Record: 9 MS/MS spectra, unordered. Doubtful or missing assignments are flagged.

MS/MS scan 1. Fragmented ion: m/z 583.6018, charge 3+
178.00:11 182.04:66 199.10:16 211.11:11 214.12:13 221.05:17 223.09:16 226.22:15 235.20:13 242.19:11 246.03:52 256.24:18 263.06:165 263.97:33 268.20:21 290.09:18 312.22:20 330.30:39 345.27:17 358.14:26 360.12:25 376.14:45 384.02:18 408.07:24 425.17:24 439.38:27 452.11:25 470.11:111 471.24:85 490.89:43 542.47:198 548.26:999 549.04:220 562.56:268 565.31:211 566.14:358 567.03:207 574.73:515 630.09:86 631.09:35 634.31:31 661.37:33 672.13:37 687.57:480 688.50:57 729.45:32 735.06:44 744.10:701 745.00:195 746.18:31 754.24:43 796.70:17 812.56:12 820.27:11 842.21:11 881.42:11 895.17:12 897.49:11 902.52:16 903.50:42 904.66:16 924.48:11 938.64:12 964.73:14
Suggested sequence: DM[Oxidation]IDAVFEQD[Carbamidomethyl]SHLR [45%]; alternatively DM[Oxidation]IDAVFEQDSH[Carbamidomethyl]LR [15%]; alternatively DM[Oxidation]IDAVFE[Carbamidomethyl]QDSHLR [10%]
Too few site-determining ions to place the modification firmly.
Precursor neutral mass: 1747.784 Da
Matched peaks (top candidate):
y12 2+	744.10
y11 2+	687.57
b2	263.06
y10 2+	630.09
b3	376.14
b6	661.37
b3-H2O	358.14
y3	425.17

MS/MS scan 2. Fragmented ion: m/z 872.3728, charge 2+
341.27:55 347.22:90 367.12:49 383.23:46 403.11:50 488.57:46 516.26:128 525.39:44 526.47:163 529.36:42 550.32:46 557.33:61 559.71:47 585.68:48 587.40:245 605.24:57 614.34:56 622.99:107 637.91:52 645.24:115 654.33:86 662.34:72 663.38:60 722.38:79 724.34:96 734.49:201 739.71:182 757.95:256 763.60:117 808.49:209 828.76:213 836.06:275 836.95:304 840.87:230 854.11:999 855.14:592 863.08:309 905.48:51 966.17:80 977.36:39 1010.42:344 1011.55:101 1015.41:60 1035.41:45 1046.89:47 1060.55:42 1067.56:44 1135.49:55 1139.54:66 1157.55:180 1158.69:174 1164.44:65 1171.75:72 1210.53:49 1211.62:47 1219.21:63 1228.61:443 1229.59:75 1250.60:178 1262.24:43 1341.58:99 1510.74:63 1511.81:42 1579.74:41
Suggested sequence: ADTDLAM[Oxidation]ND[Carbamidomethyl]DDFLSK [60%]; alternatively ADTDLAM[Oxidation]NDD[Carbamidomethyl]DFLSK [10%]
Too few site-determining ions to place the modification firmly.
Precursor neutral mass: 1742.731 Da
Matched peaks (top candidate):
y10	1228.61
y8	1010.42
parent-H2O 2+	863.08
y14 2+	836.95
b6	587.40
b7	734.49
y9	1157.55
b11	1250.60
b5	516.26
y8 isotope	1011.55
y11	1341.58
y6	724.34
y3	347.22
y10 isotope	1229.59
y9-H2O	1139.54
b13	1510.74
b10	1135.49
b4	403.11
y10-H2O	1210.53
b13 isotope	1511.81
b14-H2O	1579.74

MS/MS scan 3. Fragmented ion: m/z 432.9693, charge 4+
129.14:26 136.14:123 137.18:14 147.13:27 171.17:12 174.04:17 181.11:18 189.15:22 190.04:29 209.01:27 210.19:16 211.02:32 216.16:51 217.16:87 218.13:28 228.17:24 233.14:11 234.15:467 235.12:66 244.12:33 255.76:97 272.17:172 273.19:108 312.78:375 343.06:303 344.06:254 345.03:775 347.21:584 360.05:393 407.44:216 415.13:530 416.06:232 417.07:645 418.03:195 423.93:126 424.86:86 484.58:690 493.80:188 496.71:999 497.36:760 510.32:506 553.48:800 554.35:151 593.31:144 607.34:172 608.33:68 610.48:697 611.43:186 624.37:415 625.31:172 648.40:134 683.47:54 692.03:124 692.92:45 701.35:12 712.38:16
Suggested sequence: LKHYN[Deamidated]GYDINYISK [75%]
Precursor neutral mass: 1727.848 Da
Matched peaks:
b8 2+ or y12 3+	496.71
b9 2+	553.48
b10 2+	610.48
y3	347.21
y4	510.32
y2	234.15
y5	624.37
y5 2+	312.78
b10 3+	407.44
y5-NH3	607.34
y5 isotope	625.31
b11 2+	692.03
imm(Y)	136.14
y4 2+	255.76
y2-NH3	217.16
y5-NH3 isotope	608.33
y2-H2O	216.16
y1	147.13
y1-H2O	129.14

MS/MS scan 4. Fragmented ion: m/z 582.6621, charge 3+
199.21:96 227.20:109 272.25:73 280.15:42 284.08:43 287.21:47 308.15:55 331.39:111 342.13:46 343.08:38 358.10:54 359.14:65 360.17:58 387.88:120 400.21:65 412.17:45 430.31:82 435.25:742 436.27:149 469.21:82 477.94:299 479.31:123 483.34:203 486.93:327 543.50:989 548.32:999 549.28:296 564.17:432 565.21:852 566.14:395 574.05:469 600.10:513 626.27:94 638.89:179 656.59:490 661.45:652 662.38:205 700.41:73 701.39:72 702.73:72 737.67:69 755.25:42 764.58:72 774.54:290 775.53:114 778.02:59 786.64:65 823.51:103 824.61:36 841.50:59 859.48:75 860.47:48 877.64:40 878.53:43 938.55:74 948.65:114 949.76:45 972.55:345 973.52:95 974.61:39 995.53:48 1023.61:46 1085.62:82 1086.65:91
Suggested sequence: [Carbamidomethyl]-APFRQDSILIIYPR [55%]; alternatively APFRQD[Carbamidomethyl]SILIIYPR [15%]
Too few site-determining ions to place the modification firmly.
Precursor neutral mass: 1744.964 Da
Matched peaks (top candidate):
y4	548.32
b9 2+	543.50
y3	435.25
y5	661.45
b10 2+	600.10
b11 2+	656.59
b8	972.55
b8 2+	486.93
b8-H2O 2+	477.94
y4 isotope	549.28
y6	774.54
y5 isotope	662.38
y3 isotope	436.27
y6 2+	387.88
y6 isotope	775.53
y5 2+	331.39
b8 isotope	973.52
b9	1085.62
b7 2+	430.31
b7	859.48
y2	272.25
b13 2+	786.64
b7-H2O	841.50
b7 isotope	860.47

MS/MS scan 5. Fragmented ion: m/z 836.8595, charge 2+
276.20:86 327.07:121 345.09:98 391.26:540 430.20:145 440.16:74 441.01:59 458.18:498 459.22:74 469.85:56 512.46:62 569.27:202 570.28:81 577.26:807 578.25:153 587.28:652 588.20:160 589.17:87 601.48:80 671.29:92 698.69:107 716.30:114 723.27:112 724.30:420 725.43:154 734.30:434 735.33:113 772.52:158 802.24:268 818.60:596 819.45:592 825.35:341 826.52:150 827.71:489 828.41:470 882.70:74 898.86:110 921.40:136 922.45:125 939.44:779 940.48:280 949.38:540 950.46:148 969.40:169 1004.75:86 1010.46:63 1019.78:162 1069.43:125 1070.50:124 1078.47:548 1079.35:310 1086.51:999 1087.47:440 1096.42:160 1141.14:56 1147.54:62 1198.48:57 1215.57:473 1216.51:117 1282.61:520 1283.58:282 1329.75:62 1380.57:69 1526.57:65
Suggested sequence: [Formyl]-NSDLEFNTFWDEK [45%]; alternatively NS[Formyl]DLEFNTFWDEK [40%]
Too few site-determining ions to place the modification firmly.
Source protein: Actin-like protein ARP9 (ARP9, Q05123)
Precursor neutral mass: 1671.704 Da
Matched peaks (top candidate):
y8	1086.51
y4	577.26
y7	939.44
b5	587.28
b9-H2O	1078.47
y3	391.26
b8	949.38
b10	1282.61
b4	458.18
parent-H2O 2+	827.71
y9	1215.57
y8 isotope	1087.47
b6	734.30
y5	724.30
y6	825.35
b9-H2O isotope	1079.35
b10 isotope	1283.58
y7 isotope	940.48
b5-H2O	569.27
b9	1096.42
b5 isotope	588.20
y5 isotope	725.43
y4 isotope	578.25
y6 isotope	826.52
b8 isotope	950.46
a4	430.20
y7-H2O or a8	921.40
y8-NH3	1069.43
b3-H2O	327.07
y9 isotope	1216.51
b6-H2O	716.30
b6 isotope	735.33
b3	345.09
y2	276.20
b4 isotope	459.22
b4-H2O	440.16
b11-NH3	1380.57
b12	1526.57
y9-NH3	1198.48

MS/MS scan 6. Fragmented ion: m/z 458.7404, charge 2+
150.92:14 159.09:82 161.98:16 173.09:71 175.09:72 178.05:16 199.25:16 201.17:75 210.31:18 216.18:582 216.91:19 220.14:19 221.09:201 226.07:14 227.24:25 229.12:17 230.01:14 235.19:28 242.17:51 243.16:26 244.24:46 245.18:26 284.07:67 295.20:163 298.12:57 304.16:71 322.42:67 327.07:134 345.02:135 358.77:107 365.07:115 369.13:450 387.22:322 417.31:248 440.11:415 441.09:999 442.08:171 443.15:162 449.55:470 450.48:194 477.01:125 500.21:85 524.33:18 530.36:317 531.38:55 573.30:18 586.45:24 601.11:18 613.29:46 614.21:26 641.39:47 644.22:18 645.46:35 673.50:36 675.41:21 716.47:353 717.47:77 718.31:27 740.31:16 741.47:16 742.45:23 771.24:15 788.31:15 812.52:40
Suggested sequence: AEE[Carbamidomethyl]ILER [90%]
Mods: carbamidomethylation on E3
Error: +0.1 ppm
Bond coverage: 5 of 6
Precursor neutral mass: 915.466 Da
Matched peaks:
parent-H2O 2+	449.55
b3-H2O	369.13
y5	716.47
b3	387.22
y4	530.36
y3	417.31
y5 2+	358.77
b4	500.21
y5 isotope	717.47
b2	201.17
y1	175.09
y2	304.16
a2	173.09
y4 isotope	531.38
b5	613.29
b6	742.45

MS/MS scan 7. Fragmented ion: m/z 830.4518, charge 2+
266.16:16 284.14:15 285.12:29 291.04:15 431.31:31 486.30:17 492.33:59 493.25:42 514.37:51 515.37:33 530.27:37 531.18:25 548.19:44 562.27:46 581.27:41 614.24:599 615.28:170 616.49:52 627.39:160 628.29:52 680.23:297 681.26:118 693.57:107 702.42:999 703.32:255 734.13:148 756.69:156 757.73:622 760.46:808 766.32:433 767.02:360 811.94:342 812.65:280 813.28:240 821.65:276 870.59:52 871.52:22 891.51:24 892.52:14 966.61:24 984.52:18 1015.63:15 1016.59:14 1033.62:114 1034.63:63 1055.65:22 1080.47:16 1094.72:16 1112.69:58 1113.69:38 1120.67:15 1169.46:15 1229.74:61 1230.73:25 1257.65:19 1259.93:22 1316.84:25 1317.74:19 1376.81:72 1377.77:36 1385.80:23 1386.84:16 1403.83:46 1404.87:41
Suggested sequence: KQSGFGGQTK[Methyl]PVFHK [90%]
Mods: methylation on K10
Error: -0.1 ppm
Bond coverage: 9 of 14
Source protein: Large ribosomal subunit protein eL42A (RPL42A, P0CX27)
Precursor neutral mass: 1658.889 Da
Matched peaks:
y13 2+	702.42
b14 2+ or y14-H2O 2+	757.73
y14 2+	766.32
parent-H2O 2+	821.65
y5	627.39
b10	1033.62
y13-H2O 2+	693.57
b13	1376.81
b10 isotope	1034.63
b12	1229.74
y7	870.59
y5 isotope	628.29
y13	1403.83
y13 isotope	1404.87
b13 isotope	1377.77
y3	431.31
b12 isotope	1230.73
y12	1316.84
b9	891.51
y13-H2O	1385.80
y7 isotope	871.52
y9	1055.65
y12 isotope	1317.74
y10-H2O	1094.72
b10-H2O	1015.63
b9 isotope	892.52

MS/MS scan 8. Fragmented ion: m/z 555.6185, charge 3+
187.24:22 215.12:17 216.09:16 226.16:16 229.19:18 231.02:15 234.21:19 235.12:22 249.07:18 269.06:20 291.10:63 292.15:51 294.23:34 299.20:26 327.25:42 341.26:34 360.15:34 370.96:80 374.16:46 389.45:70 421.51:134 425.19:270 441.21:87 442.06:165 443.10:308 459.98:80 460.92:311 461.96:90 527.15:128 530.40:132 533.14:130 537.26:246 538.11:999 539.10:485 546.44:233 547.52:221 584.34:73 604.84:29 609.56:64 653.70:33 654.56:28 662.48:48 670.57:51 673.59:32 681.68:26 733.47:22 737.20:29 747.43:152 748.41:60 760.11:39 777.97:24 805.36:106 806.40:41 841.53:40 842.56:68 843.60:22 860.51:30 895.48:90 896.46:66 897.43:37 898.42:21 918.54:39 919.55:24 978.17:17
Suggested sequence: D[Carbamidomethyl]FKPPYIYSHVNK [40%]; alternatively [Carbamidomethyl]-DFKPPYIYSHVNK [25%]; alternatively DFK[Carbamidomethyl]PPYIYSHVNK [5%]
Too few site-determining ions to place the modification firmly.
Precursor neutral mass: 1663.834 Da
Matched peaks (top candidate):
y6	747.43
b4-H2O	527.15
b6	805.36
b7 2+	459.98
y5	584.34
y10 2+	609.56
y6 isotope	748.41
b6 isotope	806.40
b12 2+	760.11
b7	918.54
y3	360.15
y11 2+	673.59
y7	860.51
b7 isotope	919.55

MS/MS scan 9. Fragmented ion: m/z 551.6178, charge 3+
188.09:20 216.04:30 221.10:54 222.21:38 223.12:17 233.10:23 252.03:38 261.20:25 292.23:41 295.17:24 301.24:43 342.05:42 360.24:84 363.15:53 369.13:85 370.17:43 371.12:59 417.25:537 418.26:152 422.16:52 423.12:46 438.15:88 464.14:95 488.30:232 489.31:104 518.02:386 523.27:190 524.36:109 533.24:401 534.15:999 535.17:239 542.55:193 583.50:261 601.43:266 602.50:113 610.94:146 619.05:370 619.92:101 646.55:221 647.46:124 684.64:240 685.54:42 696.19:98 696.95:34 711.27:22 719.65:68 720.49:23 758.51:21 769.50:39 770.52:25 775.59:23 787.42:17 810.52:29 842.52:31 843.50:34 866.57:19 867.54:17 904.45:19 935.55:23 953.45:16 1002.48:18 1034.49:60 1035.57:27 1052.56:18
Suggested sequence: [Carbamidomethyl]-SAFVEFGASVIAGGQR [65%]
Precursor neutral mass: 1651.832 Da
Matched peaks:
y4	417.25
b10-H2O 2+	518.02
b12 2+	619.05
y6	601.43
b11 2+	583.50
y5	488.30
y11-NH3 2+ or y11-H2O 2+	523.27
y4 isotope	418.26
y6 isotope	602.50
y5 isotope	489.31
y3	360.24
y14 2+	719.65
b10-H2O	1034.49
b3	363.15
y6 2+	301.24
y8-H2O	769.50
b2	216.04
b10-H2O isotope	1035.57
y8-H2O isotope	770.52
b9-H2O	935.55
b8	866.57
b10	1052.56
y8	787.42
b9	953.45

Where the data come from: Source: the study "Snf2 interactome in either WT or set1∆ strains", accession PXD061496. Species sampled: Saccharomyces cerevisiae. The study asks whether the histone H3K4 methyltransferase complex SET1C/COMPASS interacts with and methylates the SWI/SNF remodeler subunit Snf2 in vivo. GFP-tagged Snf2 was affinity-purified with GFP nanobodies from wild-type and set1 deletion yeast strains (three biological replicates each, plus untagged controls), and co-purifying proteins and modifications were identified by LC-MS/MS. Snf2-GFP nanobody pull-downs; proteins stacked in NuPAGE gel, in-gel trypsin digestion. Enzyme used for proteolysis: trypsin. Measurements were performed with Orbitrap Fusion as the instrument. Fragments were measured at unit resolution, so match them within 0.5 m/z.